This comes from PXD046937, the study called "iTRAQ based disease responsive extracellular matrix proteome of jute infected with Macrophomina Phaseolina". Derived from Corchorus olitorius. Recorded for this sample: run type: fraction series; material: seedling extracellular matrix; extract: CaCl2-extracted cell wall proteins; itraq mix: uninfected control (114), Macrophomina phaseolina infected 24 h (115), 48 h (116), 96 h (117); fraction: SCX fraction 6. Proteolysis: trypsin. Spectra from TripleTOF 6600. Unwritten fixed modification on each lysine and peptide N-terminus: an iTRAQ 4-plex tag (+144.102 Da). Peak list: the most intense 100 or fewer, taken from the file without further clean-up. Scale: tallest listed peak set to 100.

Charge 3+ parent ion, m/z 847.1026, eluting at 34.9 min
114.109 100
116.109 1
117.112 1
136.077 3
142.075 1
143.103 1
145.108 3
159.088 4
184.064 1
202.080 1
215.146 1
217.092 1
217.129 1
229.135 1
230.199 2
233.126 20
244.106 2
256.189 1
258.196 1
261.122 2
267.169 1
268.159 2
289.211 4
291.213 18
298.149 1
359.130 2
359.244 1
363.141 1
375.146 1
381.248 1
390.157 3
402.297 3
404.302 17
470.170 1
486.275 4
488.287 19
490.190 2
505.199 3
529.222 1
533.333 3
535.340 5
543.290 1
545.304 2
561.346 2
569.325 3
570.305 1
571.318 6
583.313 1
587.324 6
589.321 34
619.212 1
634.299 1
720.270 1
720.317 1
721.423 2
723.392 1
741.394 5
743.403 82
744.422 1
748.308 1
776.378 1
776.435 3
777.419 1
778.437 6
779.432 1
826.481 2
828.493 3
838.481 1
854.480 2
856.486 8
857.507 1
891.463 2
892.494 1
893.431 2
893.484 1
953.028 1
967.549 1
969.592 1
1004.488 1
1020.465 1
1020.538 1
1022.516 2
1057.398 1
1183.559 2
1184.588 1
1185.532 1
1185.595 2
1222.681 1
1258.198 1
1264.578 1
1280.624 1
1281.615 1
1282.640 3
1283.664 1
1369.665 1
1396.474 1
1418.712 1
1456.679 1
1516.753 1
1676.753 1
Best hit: LTETPGLINSSPYEDGWMIK (99%)
Modified residues: only the fixed ones
Elemental formula: C109[13C]6H179N25[15N]2O35S
Theoretical neutral mass: 2538.2920 Da
Mass error: -2.4 ppm
Explained intensity: 80%
Bond coverage: 18 of 19
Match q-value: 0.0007
From protein: Glycine cleavage system H protein (COLO4_17077, A0A1R3JEA1)
Protein's organism: Corchorus olitorius
Peak assignments: 114.109 [tag reporter] | 743.403 [b6+] | 589.321 [b4+] | 233.126 [int. PY-CO] | 488.287 [b3+] | 291.213 [y1+] | 404.302 [y2+] | 856.486 [b7+] | 778.437 [y5+] | 571.318 [b4-H2O+] | 535.340 [y3+] | 1282.640 [y9+] | 145.108 [intact tag] | 828.493 [a7+] | 505.199 [int. PYED] | 136.077 [imm Y] | 244.106 [int. GW] | 261.122 [int. PY] | 721.423 [y4+] | 230.199 [a1+] | 561.346 [a4+] | 1022.516 [y7+] | 1185.595 [y8+] | 258.196 [b1+] | 359.244 [b2+] | 202.080 [int. NS] | 381.248 [int. PGLI] | 375.146 [int. GWM] | 969.592 [b8+] | 720.317 [y11-NH3++] | 748.308 [int. PYEDGW] | 779.432 [y5+ M+1] | 838.481 [b7-H2O+] | 1004.488 [y7-H2O+] | 116.109 [tag reporter] | 893.484 [y6+] | 1369.665 [y10+] | 117.112 [tag reporter] | 1283.664 [y9+ M+1] | 1456.679 [y11+]